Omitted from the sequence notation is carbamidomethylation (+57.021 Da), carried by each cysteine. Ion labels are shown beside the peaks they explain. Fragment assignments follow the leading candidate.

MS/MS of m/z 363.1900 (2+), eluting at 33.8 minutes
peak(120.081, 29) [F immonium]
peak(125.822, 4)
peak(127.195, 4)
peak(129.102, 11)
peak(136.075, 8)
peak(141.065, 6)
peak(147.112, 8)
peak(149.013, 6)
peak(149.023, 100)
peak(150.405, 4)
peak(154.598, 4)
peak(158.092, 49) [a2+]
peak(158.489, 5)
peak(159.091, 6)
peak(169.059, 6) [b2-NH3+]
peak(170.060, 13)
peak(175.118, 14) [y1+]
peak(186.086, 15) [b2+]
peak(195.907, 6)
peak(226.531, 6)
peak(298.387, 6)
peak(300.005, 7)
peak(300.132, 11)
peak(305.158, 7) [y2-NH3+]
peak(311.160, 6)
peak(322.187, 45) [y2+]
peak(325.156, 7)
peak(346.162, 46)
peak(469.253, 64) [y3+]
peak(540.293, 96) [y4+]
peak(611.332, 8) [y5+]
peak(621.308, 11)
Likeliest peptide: NAAFFR (99%)
Modifications: none
Protein: Protein adenylyltransferase SelO, mitochondrial (SELENOO, Q9BVL4)
Protein's organism: Homo sapiens
Precursor neutral mass: 724.365 Da
Residues whose order the peaks leave open: none

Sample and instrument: Organism: Homo sapiens. Protease used: trypsin. Acquired with HCD fragmentation.